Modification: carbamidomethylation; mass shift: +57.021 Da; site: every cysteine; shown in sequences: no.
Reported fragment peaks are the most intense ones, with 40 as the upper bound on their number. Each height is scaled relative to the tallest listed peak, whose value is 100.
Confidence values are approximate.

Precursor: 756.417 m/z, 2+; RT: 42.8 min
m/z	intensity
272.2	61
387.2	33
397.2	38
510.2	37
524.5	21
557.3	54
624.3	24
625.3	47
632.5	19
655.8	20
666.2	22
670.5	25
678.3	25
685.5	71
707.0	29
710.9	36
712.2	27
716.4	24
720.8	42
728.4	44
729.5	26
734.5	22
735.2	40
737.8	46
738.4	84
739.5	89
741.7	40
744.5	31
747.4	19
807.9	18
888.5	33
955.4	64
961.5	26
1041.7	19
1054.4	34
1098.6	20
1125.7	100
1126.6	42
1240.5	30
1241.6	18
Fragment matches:
- 272.2: y(2)
- 387.2: y(3)
- 557.3: y(5)
- 624.3: b(7)
- 670.5: y(6)
- 685.5: y(13)^2
- 720.8: y(14)^2
- 747.4: p-H2O^2
- 888.5: y(8)
- 955.4: b(10)
- 1125.7: b(12)
- 1126.6: b(12)+i
Leading candidate: AAPAAELFAIVADPR, probability 99%
PTMs: none
Formula: C69H110N18O20
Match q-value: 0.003
Measured neutral mass: 1510.819 Da
Peptide ends: one end was not made by the enzyme

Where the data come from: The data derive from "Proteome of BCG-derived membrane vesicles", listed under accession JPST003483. The sample is from Mycobacterium tuberculosis variant bovis BCG. Recorded for this sample: strain: BCG; material: membrane vesicles; extract: SDS-PAGE in-gel tryptic digest. Proteolysis: trypsin. Mass spectrometer: LTQ Orbitrap Velos Pro. MS2 resolution: low (0.5 m/z tolerance).